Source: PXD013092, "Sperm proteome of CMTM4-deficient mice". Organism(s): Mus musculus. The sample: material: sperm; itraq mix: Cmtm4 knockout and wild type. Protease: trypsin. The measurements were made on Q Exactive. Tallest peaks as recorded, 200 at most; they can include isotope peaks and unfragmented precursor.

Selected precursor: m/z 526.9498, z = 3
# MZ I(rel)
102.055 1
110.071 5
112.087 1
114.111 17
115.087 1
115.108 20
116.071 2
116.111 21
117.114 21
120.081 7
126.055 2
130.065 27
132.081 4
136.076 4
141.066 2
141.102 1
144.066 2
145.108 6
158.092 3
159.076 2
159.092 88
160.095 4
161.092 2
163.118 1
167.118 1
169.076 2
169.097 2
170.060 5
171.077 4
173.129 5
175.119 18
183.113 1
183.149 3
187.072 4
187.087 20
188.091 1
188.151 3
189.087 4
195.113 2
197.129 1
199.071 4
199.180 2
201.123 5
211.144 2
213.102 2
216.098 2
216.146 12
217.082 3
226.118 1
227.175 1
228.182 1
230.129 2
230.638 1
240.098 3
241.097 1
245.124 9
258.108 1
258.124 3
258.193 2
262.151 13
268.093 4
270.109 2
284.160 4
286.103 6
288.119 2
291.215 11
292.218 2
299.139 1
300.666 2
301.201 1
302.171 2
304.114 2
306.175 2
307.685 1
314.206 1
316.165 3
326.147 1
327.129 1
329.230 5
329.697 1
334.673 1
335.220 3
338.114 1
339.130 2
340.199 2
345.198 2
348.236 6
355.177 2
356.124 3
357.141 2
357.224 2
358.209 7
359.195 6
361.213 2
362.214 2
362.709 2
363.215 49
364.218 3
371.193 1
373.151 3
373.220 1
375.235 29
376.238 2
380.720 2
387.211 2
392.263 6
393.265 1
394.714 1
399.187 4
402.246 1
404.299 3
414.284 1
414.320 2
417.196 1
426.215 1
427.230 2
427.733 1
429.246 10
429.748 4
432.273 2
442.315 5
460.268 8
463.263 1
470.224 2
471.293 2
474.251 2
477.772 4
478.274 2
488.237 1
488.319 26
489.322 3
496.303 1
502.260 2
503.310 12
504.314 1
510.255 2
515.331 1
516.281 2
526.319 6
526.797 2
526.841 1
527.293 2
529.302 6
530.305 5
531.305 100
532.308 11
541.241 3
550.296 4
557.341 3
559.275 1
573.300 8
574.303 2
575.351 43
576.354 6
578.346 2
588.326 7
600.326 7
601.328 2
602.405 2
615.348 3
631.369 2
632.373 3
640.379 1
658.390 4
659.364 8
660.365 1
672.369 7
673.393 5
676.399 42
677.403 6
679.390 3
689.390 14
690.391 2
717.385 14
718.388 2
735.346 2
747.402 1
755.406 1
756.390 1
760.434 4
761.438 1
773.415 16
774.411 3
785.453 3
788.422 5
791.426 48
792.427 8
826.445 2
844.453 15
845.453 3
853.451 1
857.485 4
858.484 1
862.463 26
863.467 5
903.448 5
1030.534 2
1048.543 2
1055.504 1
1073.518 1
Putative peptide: (+144.10)-AFPAWADTSILSR
How sure: confident
Could also be: none
Calculated monoisotopic mass: 1577.8324 Da
Share of listed intensity explained: 71%
Backbone bonds with an ion: 12 of 12
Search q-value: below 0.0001
Protein match: Methylmalonate-semialdehyde/malonate-semialdehyde dehydrogenase [acylating], mitochondrial (Aldh6a1, Q9EQ20)
Species: Mus musculus
Peak labels: 112.09 imm R-NH3 | 114.11 tag reporter | 115.11 tag reporter | 116.11 tag reporter | 117.11 tag reporter | 120.08 imm F | 141.10 internal-PA-CO | 145.11 intact tag | 158.09 y1-NH3 | 159.08 internal-AD-CO | 159.09 imm W | 160.10 imm W isotope | 161.09 internal-TS-CO | 169.10 internal-PA | 171.08 internal-TS-H2O | 173.13 internal-SI-CO | 175.12 y1 | 183.11 internal-SI-H2O | 187.07 internal-AD | 188.15 a1 | 189.09 internal-TS | 199.07 internal-DT-H2O | 199.18 internal-IL-CO | 201.12 internal-SI | 216.15 b1 | 217.08 internal-DT | 227.18 internal-IL | 230.13 internal-AW-CO | 245.12 y2-NH3 | 258.12 internal-AW | 262.15 y2 | 270.11 internal-ADT-H2O | 284.16 internal-TSI-H2O | 286.10 internal-DTS-H2O | 288.12 internal-ADT | 302.17 internal-TSI | 304.11 internal-DTS | 314.21 internal-SIL | 316.17 internal-FPA | 329.70 y6-H2O++ | 335.22 a2 | 355.18 internal-PAW | 357.22 y3-H2O | 358.21 y3-NH3 | 363.22 b2 | 364.22 b2 isotope | 373.15 internal-WAD | 375.24 y3 | 376.24 y3 isotope | 387.21 y7-H2O++ | 417.20 internal-DTSI | 426.22 internal-PAWA | 432.27 a3 | 460.27 b3 | 471.29 y4-NH3 | 488.32 y4 | 489.32 y4 isotope | 503.31 a4 | 504.31 a4 isotope | 531.31 b4 | 532.31 b4 isotope | 541.24 internal-PAWAD | 557.34 y5-H2O | 575.35 y5 | 576.35 y5 isotope | 658.39 y6-H2O | 676.40 y6 | 677.40 y6 isotope | 689.39 a5 | 690.39 a5 isotope | 717.39 b5 | 718.39 b5 isotope | 773.42 y7-H2O | 788.42 b6 | 791.43 y7 | 792.43 y7 isotope | 844.45 y8-H2O | 845.45 y8-H2O isotope | 862.46 y8 | 863.47 y8 isotope | 903.45 b7 | 1030.53 y9-H2O | 1048.54 y9 | 1073.52 b9-H2O